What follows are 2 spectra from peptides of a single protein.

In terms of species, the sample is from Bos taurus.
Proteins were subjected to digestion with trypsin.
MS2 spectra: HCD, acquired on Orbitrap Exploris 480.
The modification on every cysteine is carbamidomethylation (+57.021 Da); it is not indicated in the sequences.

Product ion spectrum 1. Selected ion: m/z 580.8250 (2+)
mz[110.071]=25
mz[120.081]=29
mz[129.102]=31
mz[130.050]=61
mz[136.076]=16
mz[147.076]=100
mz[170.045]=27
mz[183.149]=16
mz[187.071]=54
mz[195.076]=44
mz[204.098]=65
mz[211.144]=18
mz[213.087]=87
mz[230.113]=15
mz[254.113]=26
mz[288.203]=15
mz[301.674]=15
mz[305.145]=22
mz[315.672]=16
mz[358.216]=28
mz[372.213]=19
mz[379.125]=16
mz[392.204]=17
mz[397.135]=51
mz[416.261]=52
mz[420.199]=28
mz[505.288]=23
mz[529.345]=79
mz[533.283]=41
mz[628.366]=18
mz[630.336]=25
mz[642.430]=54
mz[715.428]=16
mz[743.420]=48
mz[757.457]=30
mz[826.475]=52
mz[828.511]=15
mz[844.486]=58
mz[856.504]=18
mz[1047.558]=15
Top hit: LPANHPLLTGQ (prob. 0.99)
Fragment ions:
110.07: imm. H
130.05: y1-NH3
147.08: y1
183.15: a2
187.07: y2-NH3
204.10: y2
211.14: b2
305.15: y3
315.67: b6 2+
372.21: b7 2+
420.20: int(PANH)
505.29: a5
533.28: b5
628.37: y6
630.34: b6
715.43: a7
743.42: b7
828.51: a8
856.50: b8
1047.56: y10

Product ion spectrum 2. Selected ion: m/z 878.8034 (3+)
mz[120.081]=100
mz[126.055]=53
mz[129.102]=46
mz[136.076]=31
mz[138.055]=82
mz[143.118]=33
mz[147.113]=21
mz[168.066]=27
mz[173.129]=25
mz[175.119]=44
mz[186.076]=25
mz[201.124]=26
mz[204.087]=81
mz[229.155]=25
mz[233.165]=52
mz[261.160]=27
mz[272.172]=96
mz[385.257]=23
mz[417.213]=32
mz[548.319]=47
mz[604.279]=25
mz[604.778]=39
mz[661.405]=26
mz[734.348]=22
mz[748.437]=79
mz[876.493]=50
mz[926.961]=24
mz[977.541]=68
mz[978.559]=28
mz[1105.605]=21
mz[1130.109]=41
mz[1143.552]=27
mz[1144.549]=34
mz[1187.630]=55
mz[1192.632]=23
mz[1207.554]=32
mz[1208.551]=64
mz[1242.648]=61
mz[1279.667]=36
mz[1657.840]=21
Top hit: IFDGIQRPLSDISSQTQSIYIPR (prob. 0.99)
Fragment ions:
120.08: imm. F
136.08: imm. Y
173.13: int(LS-CO)
175.12: y1
201.12: int(LS)
233.17: a2
261.16: b2
272.17: y2
385.26: y3
548.32: y4
661.41: y5
748.44: y6
876.49: y7
977.54: y8
1105.61: y9
1130.11: y20 2+
1187.63: y21 2+
1192.63: y10
1242.65: b11
1279.67: y11

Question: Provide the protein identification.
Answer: V-type proton ATPase catalytic subunit A (ATP6V1A, P31404).

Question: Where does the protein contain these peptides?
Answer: IFDGIQRPLSDISSQTQSIYIPR (98-120), LPANHPLLTGQ (221-231).

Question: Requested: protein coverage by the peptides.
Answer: The covered part amounts to 34 of 617 residues (6%).